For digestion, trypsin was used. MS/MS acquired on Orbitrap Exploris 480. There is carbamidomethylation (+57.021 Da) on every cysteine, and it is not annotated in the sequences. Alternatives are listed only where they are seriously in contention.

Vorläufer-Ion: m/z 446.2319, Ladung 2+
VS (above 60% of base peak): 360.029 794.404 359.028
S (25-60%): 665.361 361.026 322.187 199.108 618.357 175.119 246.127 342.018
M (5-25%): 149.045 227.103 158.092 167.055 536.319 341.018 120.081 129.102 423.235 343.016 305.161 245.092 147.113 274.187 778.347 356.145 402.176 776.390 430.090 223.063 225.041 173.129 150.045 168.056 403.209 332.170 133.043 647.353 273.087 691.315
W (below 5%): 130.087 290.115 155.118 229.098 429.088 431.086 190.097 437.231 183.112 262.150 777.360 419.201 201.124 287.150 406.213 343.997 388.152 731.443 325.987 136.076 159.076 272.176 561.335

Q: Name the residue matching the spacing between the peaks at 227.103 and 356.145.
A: The residue matching the gap of 129.042 is glutamate (E), residue mass 129.043.

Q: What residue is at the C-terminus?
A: The residue is arginine (R).

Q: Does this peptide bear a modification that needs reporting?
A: None.

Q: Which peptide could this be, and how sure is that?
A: PEEITFR
Chance of being right: 99%
Close rivals: none close

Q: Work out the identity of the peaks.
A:
m/z 120.081: immonium F
m/z 158.092: y1-NH3
m/z 175.119: y1
m/z 199.108: a2
m/z 227.103: b2
m/z 305.161: y2-NH3
m/z 322.187: y2
m/z 356.145: b3
m/z 406.213: y3-NH3
m/z 423.235: y3
m/z 437.231: prec-H2O++
m/z 536.319: y4
m/z 647.353: y5-H2O
m/z 665.361: y5
m/z 776.390: y6-H2O
m/z 794.404: y6

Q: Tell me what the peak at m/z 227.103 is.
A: The peak at m/z 227.103 comes from b2, that is, the first 2 residues (PE), charge 1+.

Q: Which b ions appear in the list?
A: b2 and b3.